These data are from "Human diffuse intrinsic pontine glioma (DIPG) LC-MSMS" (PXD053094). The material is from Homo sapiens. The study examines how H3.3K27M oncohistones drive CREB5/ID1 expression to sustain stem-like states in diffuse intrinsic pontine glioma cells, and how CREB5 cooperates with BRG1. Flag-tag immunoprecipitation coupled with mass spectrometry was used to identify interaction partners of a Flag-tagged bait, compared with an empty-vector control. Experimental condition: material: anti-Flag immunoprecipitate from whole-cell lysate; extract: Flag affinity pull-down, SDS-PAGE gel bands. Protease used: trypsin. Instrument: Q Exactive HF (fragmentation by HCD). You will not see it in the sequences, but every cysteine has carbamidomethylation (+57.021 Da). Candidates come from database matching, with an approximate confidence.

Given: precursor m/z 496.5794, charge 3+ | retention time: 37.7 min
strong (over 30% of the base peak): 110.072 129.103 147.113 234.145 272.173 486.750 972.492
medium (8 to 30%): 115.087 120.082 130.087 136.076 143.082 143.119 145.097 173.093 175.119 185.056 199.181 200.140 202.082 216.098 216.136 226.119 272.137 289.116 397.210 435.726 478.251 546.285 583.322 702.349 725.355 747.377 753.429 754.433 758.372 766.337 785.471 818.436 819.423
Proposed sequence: SNSQVPQQSHFTK
How sure: 0.90
Elemental formula: C63H98N20O22
Calculated mass: 1486.7165 Da
Precursor error: -0.1 ppm
Intensity explained: 43%
Source protein: Transcription termination factor 2 (TTF2, Q9UNY4)
Protein positions: 469-481
Interpreted peaks: 147.113 [y1]; 747.377 [y6]; 972.492 [y8]; 486.750 [y8++]; 202.082 [b2]; 289.116 [b3]; 129.103 [y1-H2O]; 130.087 [y1-NH3]; 185.056 [b2-NH3]; 110.072 [immonium H]; 120.082 [immonium F]